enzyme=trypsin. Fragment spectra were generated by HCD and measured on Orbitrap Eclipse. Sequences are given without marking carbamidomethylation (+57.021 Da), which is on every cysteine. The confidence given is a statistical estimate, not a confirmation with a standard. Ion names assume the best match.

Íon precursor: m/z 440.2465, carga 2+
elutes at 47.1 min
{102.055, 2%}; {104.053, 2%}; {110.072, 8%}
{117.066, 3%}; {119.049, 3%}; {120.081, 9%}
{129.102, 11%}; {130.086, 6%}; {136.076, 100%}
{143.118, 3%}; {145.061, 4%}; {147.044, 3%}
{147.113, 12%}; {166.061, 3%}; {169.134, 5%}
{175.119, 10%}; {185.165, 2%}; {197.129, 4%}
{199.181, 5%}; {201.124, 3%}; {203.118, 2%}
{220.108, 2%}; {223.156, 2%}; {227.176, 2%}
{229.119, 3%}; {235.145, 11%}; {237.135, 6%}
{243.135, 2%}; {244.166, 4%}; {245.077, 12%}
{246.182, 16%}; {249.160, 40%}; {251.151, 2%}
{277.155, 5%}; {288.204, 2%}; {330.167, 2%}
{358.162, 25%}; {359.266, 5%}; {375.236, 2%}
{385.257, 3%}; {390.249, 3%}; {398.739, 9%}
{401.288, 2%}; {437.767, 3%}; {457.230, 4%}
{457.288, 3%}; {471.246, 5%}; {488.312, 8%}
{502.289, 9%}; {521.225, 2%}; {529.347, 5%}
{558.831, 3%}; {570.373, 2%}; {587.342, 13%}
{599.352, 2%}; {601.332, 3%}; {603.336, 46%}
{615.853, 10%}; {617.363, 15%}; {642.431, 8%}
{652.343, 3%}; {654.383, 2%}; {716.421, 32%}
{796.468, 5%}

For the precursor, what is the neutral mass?
878.478 Da, obtained as 2 × (m/z − 1.00728).

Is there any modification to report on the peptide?
No modifications to list.

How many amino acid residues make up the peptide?
A total of 7 residues.

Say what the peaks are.
102.06	E immonium
129.10	y1-H2O
130.09	y1-NH3
136.08	Y immonium
147.11	y1
201.12	LD-CO internal
229.12	LD internal
243.14	EI internal
245.08	DE internal
246.18	y2
249.16	a2
277.16	b2
358.16	LDE internal
359.27	y3
457.23	DEIV internal
471.25	LDEI internal
488.31	y4
521.23	b4
603.34	y5
716.42	y6

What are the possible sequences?
YLDEIVK
Assignment confidence: 99%

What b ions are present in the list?
b2 and b4.

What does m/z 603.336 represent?
The peak at m/z 603.336 belongs to y5, i.e. the last 5 residues (DEIVK), charge 1+.

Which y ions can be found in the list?
y1, y2, y3, y4, y5 and y6.

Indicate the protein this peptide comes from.
Nucleoprotein TPR (Tpr, A0A8C2MUJ2), residues 492 to 498 (not unique: other genes encoding it, 1).